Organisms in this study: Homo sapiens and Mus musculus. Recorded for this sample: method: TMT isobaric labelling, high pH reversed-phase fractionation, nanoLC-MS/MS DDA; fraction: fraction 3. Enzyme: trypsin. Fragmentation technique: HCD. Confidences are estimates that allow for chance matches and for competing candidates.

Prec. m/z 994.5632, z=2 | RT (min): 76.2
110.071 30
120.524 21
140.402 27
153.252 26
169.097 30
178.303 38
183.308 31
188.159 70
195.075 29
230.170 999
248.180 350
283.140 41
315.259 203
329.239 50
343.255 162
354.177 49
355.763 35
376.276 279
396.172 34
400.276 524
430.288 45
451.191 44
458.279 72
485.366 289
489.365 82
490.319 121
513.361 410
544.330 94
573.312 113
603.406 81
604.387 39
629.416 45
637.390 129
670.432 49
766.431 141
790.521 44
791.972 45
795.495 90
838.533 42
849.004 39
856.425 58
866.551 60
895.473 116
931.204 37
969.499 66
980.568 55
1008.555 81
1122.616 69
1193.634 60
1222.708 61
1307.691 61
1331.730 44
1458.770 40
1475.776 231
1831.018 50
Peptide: [TMT6plex]-IGLPANANLEEFNK[TMT6plex] (prob. 99%)
Modifications: a TMT 6/10/11-plex tag on the N-terminus and a TMT 6/10/11-plex tag on K14 | Formula: C84[13C]8H148N20[15N]2O26 | Theoretical neutral mass: 1987.1144 Da | Precursor mass error: -1.3 ppm | Explained intensity: 68% | Cleavages seen: 12 of 13 | Protein's organism: Mus musculus | Neutral mass: 1987.112 Da
Fragment annotation:
- int(PA), 169.097
- intact tag, 230.170
- int(PAN), 283.140
- a1, 315.259
- b1, 343.255
- int(PANA), 354.177
- y1, 376.276
- b2, 400.276
- a3, 485.366
- y2, 490.319
- b3, 513.361
- y3, 637.390
- y4, 766.431
- b6, 795.495
- y5, 895.473
- b8, 980.568
- y6, 1008.555
- y7, 1122.616
- y8, 1193.634
- b10, 1222.708
- y9, 1307.691
- y11, 1475.776